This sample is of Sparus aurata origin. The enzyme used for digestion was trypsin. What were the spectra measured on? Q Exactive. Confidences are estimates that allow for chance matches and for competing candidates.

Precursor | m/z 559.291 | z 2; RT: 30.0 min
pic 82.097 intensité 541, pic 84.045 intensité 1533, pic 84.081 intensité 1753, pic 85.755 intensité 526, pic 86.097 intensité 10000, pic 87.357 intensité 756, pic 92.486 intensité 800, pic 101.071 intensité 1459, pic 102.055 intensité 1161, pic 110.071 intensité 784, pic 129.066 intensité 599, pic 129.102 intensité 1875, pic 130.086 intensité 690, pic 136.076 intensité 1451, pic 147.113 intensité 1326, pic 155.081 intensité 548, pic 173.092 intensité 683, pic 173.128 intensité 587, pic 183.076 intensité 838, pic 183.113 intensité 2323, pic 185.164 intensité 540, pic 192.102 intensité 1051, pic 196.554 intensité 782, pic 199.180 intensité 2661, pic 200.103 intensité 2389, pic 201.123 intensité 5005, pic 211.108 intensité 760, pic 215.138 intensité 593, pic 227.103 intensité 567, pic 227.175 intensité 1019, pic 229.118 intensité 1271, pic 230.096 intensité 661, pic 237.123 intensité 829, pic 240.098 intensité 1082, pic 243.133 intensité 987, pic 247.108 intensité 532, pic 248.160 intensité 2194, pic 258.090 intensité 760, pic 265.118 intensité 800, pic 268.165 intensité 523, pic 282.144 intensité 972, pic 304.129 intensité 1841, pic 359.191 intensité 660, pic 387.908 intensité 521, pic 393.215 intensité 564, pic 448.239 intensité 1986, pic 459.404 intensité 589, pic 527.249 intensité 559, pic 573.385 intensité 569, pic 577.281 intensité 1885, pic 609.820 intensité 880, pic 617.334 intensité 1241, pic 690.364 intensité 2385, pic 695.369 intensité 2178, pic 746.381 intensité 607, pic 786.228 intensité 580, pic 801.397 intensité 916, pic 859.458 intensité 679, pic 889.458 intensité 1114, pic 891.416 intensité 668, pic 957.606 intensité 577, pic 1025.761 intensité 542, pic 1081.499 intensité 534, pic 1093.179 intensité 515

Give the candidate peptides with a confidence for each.
EVAQLEAETK - 0.99

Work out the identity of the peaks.
84.045 imm. E-H2O; 84.081 imm. K-NH3; 86.097 imm. L/I; 101.071 imm. Q; 102.055 a1; 129.102 y1-H2O; 130.086 y1-NH3; 147.113 y1; 200.103 internal AQ; 201.123 a2; 211.108 b2-H2O; 215.138 internal LE-CO; 229.118 b2; 243.133 internal LE; 248.160 y2; 282.144 b3-H2O; 359.191 y3-H2O; 448.239 y4; 577.281 y5; 690.364 y6; 801.397 y7-NH3; 889.458 y8

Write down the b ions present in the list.
b2.

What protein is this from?
NADH dehydrogenase [ubiquinone] 1 beta subcomplex subunit 9 (NDUFB9, A0A0F6MX47), residues 132 to 141.

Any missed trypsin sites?
None.

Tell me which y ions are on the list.
y1, y2, y4, y5, y6 and y8.